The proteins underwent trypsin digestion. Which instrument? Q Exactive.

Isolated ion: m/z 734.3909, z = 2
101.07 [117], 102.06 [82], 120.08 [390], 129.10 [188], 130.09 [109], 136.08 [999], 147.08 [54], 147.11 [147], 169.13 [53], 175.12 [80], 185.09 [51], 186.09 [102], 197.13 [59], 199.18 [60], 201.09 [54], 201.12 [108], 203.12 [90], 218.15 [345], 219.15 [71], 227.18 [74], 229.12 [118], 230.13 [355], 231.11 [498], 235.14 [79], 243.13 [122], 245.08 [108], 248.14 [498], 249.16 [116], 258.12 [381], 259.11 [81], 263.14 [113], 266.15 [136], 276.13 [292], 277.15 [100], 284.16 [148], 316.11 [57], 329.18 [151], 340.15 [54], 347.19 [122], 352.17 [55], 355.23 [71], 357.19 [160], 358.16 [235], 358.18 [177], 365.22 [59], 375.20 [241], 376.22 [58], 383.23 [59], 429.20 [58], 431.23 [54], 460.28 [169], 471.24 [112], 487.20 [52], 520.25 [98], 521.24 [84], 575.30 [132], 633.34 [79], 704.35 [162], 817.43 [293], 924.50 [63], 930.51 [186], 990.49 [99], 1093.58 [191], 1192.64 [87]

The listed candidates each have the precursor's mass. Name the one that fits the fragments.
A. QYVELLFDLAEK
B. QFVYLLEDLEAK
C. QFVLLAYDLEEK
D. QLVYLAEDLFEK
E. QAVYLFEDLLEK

B - QFVYLLEDLEAK. Ion types: b and y; matched: 5 for A, 12 for B, 5 for C, 2 for D and 2 for E.

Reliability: confident
Fragment matches:
m/z 136.08: imm(Y)
m/z 248.14: a2
m/z 120.08: imm(F)
m/z 258.12: b2-18
m/z 218.15: y2
m/z 817.43: y7
m/z 276.13: b2
m/z 375.20: b3
m/z 358.16: internal LED
m/z 1093.58: y9
m/z 129.10: y1-18
m/z 930.51: y8
m/z 358.18: b3-17
m/z 460.28: y4
m/z 704.35: y6
m/z 357.19: b3-18
m/z 329.18: y3-18
m/z 147.11: y1
m/z 575.30: y5
m/z 347.19: y3
m/z 243.13: internal LE
m/z 229.12: internal DL
m/z 101.07: a1
m/z 249.16: internal YL-28
m/z 263.14: internal VY
m/z 471.24: internal LLED
m/z 130.09: y1-17
m/z 201.12: y2-17
m/z 245.08: internal ED
m/z 277.15: internal YL
m/z 990.49: b8-18
m/z 520.25: b4-18
m/z 1192.64: y10
m/z 521.24: b4-17
m/z 102.06: imm(E)
m/z 259.11: b2-17
m/z 235.14: internal VY-28
m/z 633.34: b5-18
m/z 227.18: internal LL
m/z 199.18: internal LL-28
m/z 376.22: internal VYL
m/z 429.20: internal DLEA
m/z 201.09: internal EA
m/z 340.15: internal LED-18
m/z 487.20: internal EDLE